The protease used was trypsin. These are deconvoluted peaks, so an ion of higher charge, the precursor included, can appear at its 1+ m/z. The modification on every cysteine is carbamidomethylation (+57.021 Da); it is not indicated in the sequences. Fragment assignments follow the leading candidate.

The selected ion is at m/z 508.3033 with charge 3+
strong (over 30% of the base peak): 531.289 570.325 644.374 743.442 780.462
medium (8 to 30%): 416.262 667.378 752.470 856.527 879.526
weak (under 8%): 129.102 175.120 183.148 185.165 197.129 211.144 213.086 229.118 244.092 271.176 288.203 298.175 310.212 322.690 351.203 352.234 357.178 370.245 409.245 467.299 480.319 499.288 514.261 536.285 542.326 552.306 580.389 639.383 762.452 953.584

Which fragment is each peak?
- y1+, 175.120
- int(PL-CO), 183.148
- int(PL), 211.144
- int(LD), 229.118
- int(DQ), 244.092
- y2-NH3+, 271.176
- y2+, 288.203
- int(PLV), 310.212
- y5++, 322.690
- b4-H2O+, 352.234
- int(LDQ), 357.178
- b4+, 370.245
- y3+, 416.262
- b5+, 499.288
- y4-NH3+, 514.261
- y4+, 531.289
- b6+, 570.325
- a7+, 639.383
- y5+, 644.374
- b7+, 667.378
- y6+, 743.442
- a8+, 752.470
- b8-H2O+, 762.452
- b8+, 780.462
- y7+, 856.527
- b9+, 879.526
- y8+, 953.584

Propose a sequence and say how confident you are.
AGKIEAPLVLDQLR
Confidence: 0.99

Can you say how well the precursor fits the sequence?
Calculated m/z 508.3032 implies an error of +0.1 ppm.